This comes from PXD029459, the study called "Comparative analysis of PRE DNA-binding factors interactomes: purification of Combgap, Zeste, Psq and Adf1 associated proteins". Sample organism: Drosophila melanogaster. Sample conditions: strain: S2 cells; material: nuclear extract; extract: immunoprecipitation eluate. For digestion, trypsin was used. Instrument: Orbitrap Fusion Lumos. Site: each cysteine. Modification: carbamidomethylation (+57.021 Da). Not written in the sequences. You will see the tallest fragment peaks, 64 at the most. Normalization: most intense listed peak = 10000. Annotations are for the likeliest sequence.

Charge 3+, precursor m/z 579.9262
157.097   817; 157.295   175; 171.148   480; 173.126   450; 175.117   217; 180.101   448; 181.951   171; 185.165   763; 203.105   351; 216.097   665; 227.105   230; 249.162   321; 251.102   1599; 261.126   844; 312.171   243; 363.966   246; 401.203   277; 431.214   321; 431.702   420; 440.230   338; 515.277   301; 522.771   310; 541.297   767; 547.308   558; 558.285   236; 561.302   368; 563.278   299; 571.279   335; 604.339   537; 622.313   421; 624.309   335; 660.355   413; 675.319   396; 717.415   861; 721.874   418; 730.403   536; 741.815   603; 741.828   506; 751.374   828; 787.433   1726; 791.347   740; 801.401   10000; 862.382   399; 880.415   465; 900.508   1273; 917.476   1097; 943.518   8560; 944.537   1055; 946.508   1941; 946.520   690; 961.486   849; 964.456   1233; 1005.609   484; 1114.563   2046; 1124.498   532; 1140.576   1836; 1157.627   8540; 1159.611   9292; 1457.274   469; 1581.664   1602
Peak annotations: 157.10 (b2), 175.12 (y1), 401.20 (y6^2), 440.23 (y3), 741.82 (y11^2), 791.35 (y12^2), 801.40 (y6), 964.46 (y7), 1124.50 (y8), 1581.66 (y12)
Peptide candidates:
1. GVVDENCYPYTQHR [secure]
Formula: C74H108N22O25S; Calculated monoisotopic mass: 1736.7577 Da; Error: -0.5 ppm; Explained intensity: 22%; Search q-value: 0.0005; Protein: RE01730p (Swim, Q7JWQ7); Location: 269-282; Species: Drosophila melanogaster; Neutral mass: 1736.757 Da; Residues whose order the peaks leave open: G1-V2, D4-N6, P9-T11, Q12-H13